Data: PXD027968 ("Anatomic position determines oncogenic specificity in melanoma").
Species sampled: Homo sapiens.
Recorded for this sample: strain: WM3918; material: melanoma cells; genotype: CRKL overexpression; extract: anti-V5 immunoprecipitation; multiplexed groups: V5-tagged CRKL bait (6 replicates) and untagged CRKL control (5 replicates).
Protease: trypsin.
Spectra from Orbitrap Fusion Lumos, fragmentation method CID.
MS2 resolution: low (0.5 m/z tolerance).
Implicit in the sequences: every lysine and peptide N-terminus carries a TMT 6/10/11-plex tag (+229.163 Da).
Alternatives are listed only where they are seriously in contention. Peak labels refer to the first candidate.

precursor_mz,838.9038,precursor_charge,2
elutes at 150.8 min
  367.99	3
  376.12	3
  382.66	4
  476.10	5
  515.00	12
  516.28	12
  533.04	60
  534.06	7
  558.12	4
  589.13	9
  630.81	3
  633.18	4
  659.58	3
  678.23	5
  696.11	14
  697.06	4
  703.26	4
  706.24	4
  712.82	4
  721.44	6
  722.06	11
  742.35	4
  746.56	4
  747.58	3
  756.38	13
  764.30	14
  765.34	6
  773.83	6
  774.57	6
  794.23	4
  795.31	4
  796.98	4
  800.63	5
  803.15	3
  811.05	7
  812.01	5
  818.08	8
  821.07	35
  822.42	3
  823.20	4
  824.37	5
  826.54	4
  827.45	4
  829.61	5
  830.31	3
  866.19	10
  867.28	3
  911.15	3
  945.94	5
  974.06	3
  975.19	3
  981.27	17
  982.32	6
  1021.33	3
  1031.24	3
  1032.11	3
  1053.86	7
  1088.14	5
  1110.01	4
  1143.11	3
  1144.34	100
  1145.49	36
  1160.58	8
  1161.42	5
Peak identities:
1144.34	b7
533.04	y5
1145.49	b7 isotope
981.27	b6
696.11	y6
515.00	y5-H2O
866.19	b5
589.13	b3
811.05	y7
534.06	y5 isotope
982.32	b6 isotope
476.10	b2
1088.14	y9
703.26	b4
697.06	y6 isotope
974.06	y8
867.28	b5 isotope
Interpretation: FVINYDYPNSSE (prob. 0.99)
PTMs: only the fixed ones
Elemental formula: C74[13C]4H110N15[15N]O25
Monoisotopic mass: 1675.7933 Da
Mass error: -0.1 ppm
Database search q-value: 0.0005
Precursor neutral mass: 1675.793 Da
Termini: one end was not made by the enzyme